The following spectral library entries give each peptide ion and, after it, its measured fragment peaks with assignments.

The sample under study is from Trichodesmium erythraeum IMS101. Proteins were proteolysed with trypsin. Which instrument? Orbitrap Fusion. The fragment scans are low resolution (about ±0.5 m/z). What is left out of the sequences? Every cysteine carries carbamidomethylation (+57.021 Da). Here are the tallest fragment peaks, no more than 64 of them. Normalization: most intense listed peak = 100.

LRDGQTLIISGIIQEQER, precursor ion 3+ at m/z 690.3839
175.1   29% [y1]
227.1   27%
314.1   25%
341.1   31%
342.2   28%
343.1   24%
359.1   29%
375.1   25%
419.8   30%
432.2   26% [y3]
444.2   24%
469.3   24%
472.2   36%
476.2   25%
525.1   23%
533.0   27%
561.2   26% [y4]
572.2   23%
572.6   25%
575.3   56%
583.3   39%
590.3   34%
602.3   28%
612.1   25%
619.2   34%
627.3   28%
639.3   26%
648.3   28%
654.3   24% [b6-NH3]
670.1   24%
671.3   37% [b6]
672.3   27%
673.3   28%
682.3   47%
682.7   29%
688.3   30%
701.3   25%
703.3   67%
704.3   25%
728.4   28%
738.4   26%
765.3   26%
781.5   39%
784.4   71% [b7]
785.4   47%
802.4   100% [y6]
803.3   44% [y6 M+1]
819.3   28% [b15 2+]
838.4   29%
839.5   42%
859.3   27%
860.4   24%
869.5   25% [a8]
897.4   45% [b8]
898.5   29%
943.7   24%
972.4   42% [y8]
973.4   29% [y8 M+1]
1059.5   32% [y9]
1060.5   49%
1080.5   33%
1101.5   26%
1155.5   29%
1179.6   26%
Confidence in the match: 99%

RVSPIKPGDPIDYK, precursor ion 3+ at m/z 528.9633
129.1   93% [a1 or y1-H2O]
130.2   21%
136.1   20% [Y immonium]
147.2   25% [y1]
167.1   11%
171.2   12%
217.1   12%
270.1   40%
310.2   64% [y2]
311.3   13%
326.1   35% [b3-NH3]
343.2   29% [b3]
344.2   14%
356.1   13%
425.3   19% [y3]
448.1   15%
452.8   33% [y8 2+]
453.2   33%
454.3   17%
476.2   13%
476.8   17%
480.0   16%
487.2   12%
489.2   12%
507.9   14%
508.3   15%
520.6   12%
525.4   100%
526.3   27%
531.6   16%
538.2   12% [y4]
546.3   15%
547.8   14%
549.3   14%
550.1   13%
552.3   11%
553.3   91% [b5]
554.3   40% [b5 M+1]
560.3   14%
567.3   16%
570.3   23%
571.3   12%
576.3   16%
580.8   13% [b11 2+]
595.2   45%
596.3   20%
596.8   13%
615.4   12%
635.3   48% [y5]
636.4   26% [y5 M+1]
638.4   33% [b12 2+]
638.8   28%
639.3   12%
664.5   18%
681.5   90% [b6]
682.4   33% [b6 M+1]
775.4   11%
807.4   35% [y7]
811.4   13%
886.4   13%
887.5   12%
904.4   39% [y8]
905.4   23% [y8 M+1]
950.5   18% [b9]
Confidence in the match: 99%